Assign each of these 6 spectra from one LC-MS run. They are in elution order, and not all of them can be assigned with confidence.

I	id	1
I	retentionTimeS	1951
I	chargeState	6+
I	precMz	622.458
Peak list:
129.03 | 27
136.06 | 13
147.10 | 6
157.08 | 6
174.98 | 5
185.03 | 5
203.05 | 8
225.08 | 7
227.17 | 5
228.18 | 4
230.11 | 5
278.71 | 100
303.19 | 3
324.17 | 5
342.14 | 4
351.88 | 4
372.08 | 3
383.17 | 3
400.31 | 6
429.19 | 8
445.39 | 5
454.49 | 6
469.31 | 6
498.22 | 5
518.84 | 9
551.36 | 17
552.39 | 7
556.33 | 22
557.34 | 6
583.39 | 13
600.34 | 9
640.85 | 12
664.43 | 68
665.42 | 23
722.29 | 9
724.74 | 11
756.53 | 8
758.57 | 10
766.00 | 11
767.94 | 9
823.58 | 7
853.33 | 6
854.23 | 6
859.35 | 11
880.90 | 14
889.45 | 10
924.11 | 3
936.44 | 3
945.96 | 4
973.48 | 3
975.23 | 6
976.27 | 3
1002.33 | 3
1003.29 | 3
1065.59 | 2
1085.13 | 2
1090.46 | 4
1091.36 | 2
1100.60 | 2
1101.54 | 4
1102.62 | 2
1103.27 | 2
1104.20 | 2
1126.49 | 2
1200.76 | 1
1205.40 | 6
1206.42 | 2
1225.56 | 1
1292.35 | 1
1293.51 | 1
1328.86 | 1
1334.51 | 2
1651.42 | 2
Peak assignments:
174.98 → y1+
303.19 → y3+
230.11 → y4++
556.33 → y5+
278.71 → y5++
454.49 → y8++
518.84 → y9++
583.39 → y10++
640.85 → y11++
722.29 → y12++
766.00 → y13++
823.58 → y14++
880.90 → y15++
1002.33 → y17++
469.31 → b4+
1101.54 → b10+
551.36 → b10++
664.43 → b12++
157.08 → y1-H2O+
936.44 → y16-H2O++
889.45 → b8+ or y8-H2O+
136.06 → immonium Y
557.34 → y5+ iso1
1102.62 → b10+ iso1
ID: KVQIPVSHPDPEPVSDNEDDSYDEEVHDPRAGR at M+1, high, 98%

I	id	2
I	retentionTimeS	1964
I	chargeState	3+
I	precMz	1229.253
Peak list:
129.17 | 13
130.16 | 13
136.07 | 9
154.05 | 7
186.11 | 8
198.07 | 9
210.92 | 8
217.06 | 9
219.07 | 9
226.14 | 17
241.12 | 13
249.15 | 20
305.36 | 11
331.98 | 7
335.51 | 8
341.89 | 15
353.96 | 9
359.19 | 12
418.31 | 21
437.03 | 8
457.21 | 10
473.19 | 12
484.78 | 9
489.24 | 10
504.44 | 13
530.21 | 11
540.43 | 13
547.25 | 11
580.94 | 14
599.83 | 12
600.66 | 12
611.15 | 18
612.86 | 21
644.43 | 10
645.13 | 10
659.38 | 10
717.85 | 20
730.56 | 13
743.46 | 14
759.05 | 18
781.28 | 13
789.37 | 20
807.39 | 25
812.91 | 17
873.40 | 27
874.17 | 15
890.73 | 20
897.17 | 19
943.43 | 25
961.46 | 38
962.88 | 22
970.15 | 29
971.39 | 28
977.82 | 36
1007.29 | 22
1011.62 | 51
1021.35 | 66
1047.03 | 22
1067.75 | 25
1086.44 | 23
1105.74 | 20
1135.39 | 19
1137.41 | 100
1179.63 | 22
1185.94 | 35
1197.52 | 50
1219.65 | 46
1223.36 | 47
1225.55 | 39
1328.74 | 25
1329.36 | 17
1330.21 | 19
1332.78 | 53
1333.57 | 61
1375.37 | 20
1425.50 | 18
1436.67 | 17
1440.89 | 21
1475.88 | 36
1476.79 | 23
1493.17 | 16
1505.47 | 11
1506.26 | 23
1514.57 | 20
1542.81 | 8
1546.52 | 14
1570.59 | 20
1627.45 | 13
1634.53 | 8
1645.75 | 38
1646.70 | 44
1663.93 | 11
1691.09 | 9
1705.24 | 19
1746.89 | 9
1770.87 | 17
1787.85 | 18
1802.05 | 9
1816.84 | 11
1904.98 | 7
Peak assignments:
305.36 → y3+
418.31 → y4+
547.25 → y5+
1105.74 → y10+
1219.65 → y12+
717.85 → y14++
1645.75 → y16+
1746.89 → y17+
1904.98 → y19+
1493.17 → y28++
1705.24 → y32++
1225.55 → b10+
730.56 → b12++
970.15 → b17++
1047.03 → b29+++
1634.53 → b30++
1691.09 → b31++
129.17 → y1-H2O+
217.06 → y2-NH3+
530.21 → y5-NH3+
1011.62 → b18-H2O++
249.15 → a2+
1197.52 → a10+
136.07 → immonium Y
1646.70 → y16+ iso1
ID: LYPQAQHSHYPHYSASATPNQSGGTSEIQELASK at M+1, medium, 75%; or LYPQAQHSHYPHYSASATPN[+0.9840]QSGGTSEIQELASK, very low, 10%
A deamidated peptide is hard to tell from a heavier isotope of the unmodified one.

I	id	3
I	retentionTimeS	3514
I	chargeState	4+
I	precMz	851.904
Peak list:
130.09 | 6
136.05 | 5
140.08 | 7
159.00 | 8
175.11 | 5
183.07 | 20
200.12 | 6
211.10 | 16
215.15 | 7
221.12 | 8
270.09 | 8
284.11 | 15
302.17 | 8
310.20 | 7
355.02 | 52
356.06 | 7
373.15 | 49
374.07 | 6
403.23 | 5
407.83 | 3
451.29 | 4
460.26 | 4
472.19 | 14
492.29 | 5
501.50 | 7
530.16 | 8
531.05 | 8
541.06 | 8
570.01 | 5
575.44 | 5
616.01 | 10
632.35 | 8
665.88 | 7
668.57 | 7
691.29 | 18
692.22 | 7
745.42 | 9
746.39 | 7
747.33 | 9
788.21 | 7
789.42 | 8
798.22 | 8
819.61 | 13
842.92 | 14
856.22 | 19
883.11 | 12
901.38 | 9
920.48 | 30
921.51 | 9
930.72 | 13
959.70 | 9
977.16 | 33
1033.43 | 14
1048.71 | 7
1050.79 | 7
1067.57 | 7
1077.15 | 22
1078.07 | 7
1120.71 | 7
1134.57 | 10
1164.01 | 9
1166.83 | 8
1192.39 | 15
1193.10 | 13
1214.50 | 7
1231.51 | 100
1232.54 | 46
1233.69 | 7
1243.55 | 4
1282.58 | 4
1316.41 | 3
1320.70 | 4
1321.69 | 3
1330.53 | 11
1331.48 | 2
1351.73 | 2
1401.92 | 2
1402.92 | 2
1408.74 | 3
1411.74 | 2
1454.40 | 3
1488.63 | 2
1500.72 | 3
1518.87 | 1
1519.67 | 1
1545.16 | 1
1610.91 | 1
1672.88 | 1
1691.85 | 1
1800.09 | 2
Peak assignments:
175.11 → y1+
575.44 → y10++
798.22 → y14++
856.22 → y15++
920.48 → y16++
977.16 → y17++
1033.43 → y18++
1077.15 → y19++
1120.71 → y20++
747.33 → y20+++
1164.01 → y21++
1192.39 → y22++
1330.53 → y25++
270.09 → b2+
632.35 → b6+
745.42 → b7+
373.15 → b7++
460.26 → b9++
901.38 → b9-H2O+
1320.70 → b14-H2O+
ID: RLSTSSLSSTGSSSLLEDSEDDLLSDSESRSR at M+1, fairly high, 90%

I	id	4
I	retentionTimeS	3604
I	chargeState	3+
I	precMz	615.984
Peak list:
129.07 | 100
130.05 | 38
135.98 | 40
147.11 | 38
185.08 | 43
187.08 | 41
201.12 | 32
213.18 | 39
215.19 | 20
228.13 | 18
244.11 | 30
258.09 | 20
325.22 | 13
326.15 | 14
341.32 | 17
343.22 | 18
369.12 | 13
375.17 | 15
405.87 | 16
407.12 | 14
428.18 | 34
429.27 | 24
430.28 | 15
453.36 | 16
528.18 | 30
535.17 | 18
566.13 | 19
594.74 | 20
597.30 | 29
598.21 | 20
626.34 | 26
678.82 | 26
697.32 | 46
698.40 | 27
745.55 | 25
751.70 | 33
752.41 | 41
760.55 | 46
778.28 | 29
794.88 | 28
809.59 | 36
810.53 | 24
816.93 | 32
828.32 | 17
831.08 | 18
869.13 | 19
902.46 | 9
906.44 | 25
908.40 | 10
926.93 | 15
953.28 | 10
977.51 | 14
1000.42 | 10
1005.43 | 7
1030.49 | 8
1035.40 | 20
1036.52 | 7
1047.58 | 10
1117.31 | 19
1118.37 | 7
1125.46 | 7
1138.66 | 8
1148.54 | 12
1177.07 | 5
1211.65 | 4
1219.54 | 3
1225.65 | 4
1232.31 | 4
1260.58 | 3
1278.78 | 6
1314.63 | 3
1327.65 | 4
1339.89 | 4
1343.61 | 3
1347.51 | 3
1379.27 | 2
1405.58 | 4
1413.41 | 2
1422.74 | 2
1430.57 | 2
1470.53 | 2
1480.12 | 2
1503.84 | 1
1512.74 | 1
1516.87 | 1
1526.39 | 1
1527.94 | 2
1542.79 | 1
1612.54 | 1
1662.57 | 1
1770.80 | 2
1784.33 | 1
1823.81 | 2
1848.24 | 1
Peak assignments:
147.11 → y1+
906.44 → y7+
1035.40 → y8+
1148.54 → y9+
1219.54 → y10+
1405.58 → y12+
751.70 → y13++
809.59 → y14++
228.13 → b2+
343.22 → b3+
626.34 → b6+
697.32 → b7+
405.87 → b8++
129.07 → y1-H2O+
258.09 → y2-H2O+
325.22 → b3-H2O+
326.15 → b3-NH3+
535.17 → y4+ or b10++
566.13 → y9-H2O++ or y9-NH3++
698.40 → b7+ iso1
1036.52 → y8+ iso1
ID: KVDPDAALEELEKMEK at M+1, high, 99%

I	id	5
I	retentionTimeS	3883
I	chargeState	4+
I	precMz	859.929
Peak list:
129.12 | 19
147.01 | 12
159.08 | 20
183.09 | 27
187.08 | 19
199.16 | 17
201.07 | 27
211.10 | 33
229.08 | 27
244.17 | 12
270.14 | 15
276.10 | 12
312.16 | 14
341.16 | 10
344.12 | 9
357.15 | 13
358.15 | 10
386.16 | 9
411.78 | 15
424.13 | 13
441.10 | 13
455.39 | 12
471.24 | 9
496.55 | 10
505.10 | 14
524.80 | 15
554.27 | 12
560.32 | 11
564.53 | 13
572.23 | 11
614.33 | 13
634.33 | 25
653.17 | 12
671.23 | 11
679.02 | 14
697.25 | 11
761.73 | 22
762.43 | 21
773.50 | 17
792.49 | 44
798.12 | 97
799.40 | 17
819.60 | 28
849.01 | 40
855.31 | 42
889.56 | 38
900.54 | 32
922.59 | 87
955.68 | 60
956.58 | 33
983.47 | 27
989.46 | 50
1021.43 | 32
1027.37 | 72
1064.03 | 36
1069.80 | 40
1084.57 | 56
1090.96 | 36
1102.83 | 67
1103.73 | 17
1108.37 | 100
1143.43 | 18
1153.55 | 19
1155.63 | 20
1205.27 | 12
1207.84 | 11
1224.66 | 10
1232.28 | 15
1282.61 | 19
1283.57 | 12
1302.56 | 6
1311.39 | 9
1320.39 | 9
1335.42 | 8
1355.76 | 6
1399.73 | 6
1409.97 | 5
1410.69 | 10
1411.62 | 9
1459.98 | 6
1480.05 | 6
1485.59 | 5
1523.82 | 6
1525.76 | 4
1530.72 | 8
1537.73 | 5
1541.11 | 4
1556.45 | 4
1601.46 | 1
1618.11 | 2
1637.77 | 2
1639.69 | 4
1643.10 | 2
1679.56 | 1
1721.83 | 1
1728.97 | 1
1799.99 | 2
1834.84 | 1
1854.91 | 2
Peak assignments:
147.01 → y1+
276.10 → y2+
505.10 → y4+
634.33 → y5+
762.43 → y6+
1153.55 → y9+
1282.61 → y10+
1410.69 → y11+
1523.82 → y12+
1637.77 → y13+
819.60 → y13++
1084.57 → y18++
1205.27 → y20++
889.56 → y22+++
922.59 → y23+++
955.68 → y24+++
989.46 → y25+++
1069.80 → y27+++
1108.37 → y28+++
229.08 → b2+
357.15 → b3+
471.24 → b4+
572.23 → b5+
671.23 → b6+
1155.63 → b10+
1355.76 → b12+
129.12 → y1-H2O+
211.10 → b2-H2O+
554.27 → b5-H2O+
653.17 → b6-H2O+
201.07 → a2+
1027.37 → y26+++ or b9+
1283.57 → y10+ iso1
1411.62 → y11+ iso1
ID: IDQNTVVTRQLSEENANLQEYVEKETQEK at M+1, fairly high, 95%

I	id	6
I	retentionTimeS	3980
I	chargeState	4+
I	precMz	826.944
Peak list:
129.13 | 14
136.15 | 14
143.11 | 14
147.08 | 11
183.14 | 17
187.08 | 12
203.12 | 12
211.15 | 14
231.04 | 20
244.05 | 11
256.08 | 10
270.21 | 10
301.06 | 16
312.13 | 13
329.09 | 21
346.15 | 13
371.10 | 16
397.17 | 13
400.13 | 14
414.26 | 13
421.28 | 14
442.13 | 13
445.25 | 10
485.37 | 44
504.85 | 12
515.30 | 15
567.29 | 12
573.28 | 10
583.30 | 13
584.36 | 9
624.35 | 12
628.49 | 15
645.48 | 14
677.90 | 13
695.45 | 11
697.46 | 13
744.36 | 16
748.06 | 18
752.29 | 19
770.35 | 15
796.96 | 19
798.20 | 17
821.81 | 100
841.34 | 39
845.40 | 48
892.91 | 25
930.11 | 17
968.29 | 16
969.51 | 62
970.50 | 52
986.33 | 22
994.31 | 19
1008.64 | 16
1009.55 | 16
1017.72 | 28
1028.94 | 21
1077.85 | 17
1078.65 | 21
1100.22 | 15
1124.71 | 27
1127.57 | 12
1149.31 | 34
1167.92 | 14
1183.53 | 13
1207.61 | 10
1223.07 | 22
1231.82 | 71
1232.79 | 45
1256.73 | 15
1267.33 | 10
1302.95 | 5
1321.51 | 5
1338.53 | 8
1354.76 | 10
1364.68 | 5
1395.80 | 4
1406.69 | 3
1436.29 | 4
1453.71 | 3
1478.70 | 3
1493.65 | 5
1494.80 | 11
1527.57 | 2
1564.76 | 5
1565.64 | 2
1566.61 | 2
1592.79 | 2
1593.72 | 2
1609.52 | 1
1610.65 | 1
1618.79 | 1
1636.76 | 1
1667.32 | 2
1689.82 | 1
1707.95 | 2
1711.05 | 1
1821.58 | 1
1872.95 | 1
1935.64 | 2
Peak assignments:
147.08 → y1+
573.28 → y5+
485.37 → y9++
1354.76 → y13+
677.90 → y13++
1453.71 → y14+
1711.05 → y17+
1183.53 → y23++
1231.82 → y24++
1267.33 → y25++
845.40 → y25+++
1302.95 → y26++
1338.53 → y27++
329.09 → b3+
400.13 → b4+
515.30 → b5+
770.35 → b8+
841.34 → b9+
421.28 → b9++
1592.79 → b16+
796.96 → b16++
1167.92 → b24++
1493.65 → y15-NH3+
1478.70 → y30-H2O++
312.13 → b3-NH3+
752.29 → b8-H2O+
1256.73 → b26-H2O++
187.08 → a2+
301.06 → a3+
628.49 → y12++ or b6+
969.51 → y9+ or y19++
ID: VDNADLAAAPGLEQVKEAGVVNGDPVSLGIQKK at M+2, low, 40%; or VDNADLAAAPGLEQVKEAGVVN[+0.9840]GDPVSLGIQKK at M+1, low, 40%; or VDNADLAAAPGLEQ[+0.9840]VKEAGVVNGDPVSLGIQKK at M+1, very low, 5%
A deamidated peptide is hard to tell from a heavier isotope of the unmodified one.

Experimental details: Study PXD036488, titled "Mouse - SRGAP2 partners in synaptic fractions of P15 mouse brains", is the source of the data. Organism of origin: Mus musculus. The study identifies proteins that form complexes with SRGAP2 in developing synapses. Sample conditions: strain: Swiss; material: brain synaptic membrane fraction; time: postnatal day 15; extract: co-immunoprecipitation, on-bead tryptic digest. The peptides come from proteins digested with trypsin. Instrument = Orbitrap Fusion; fragmentation = HCD. MS2 resolution: low (0.5 m/z tolerance).